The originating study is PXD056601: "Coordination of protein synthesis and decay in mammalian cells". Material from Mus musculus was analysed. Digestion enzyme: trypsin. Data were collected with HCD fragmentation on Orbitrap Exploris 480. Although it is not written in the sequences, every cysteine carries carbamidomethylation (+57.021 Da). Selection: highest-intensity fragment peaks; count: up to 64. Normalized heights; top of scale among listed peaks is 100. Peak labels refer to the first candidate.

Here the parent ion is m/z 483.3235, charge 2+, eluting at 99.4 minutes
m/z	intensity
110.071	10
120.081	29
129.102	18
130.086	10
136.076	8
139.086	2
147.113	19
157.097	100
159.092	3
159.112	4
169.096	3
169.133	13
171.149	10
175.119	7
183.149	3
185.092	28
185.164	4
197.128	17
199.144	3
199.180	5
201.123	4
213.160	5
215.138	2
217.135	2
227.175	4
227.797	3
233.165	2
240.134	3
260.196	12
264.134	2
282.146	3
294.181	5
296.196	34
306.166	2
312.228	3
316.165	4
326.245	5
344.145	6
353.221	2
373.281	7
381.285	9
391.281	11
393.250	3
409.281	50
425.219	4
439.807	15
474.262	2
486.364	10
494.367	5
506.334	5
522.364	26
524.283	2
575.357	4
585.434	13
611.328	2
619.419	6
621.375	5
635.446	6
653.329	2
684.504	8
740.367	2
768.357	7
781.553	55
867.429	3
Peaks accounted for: 129.102 = y1-H2O+, 130.086 = y1-NH3+, 147.113 = y1+, 157.097 = a2+, 169.133 = internal-PV-CO, 171.149 = internal-VV-CO, 185.092 = b2+, 185.164 = internal-VL-CO, 197.128 = internal-PV, 199.144 = internal-VV, 199.180 = internal-LI-CO, 213.160 = internal-VL, 227.175 = internal-LI, 260.196 = y2+, 264.134 = b3-H2O+, 282.146 = b3+, 294.181 = internal-PPV, 296.196 = internal-PVV, 312.228 = internal-VVL, 326.245 = internal-VLI, 373.281 = y3+, 391.281 = y7++, 393.250 = internal-PPVV, 409.281 = internal-PVVL, 439.807 = y8++, 486.364 = y4+, 506.334 = internal-PPVVL, 522.364 = internal-PVVLI, 575.357 = b6-H2O+, 585.434 = y5+, 619.419 = internal-PPVVLI, 635.446 = internal-PVVLIL, 684.504 = y6+, 781.553 = y7+
Rank 1: SPPVVLILK
Estimated confidence: high
Modified residues: none
Formula: C47H84N10O11
Monoisotopic mass: 964.6321 Da
Precursor error: +0.4 ppm
Matched intensity: 79%
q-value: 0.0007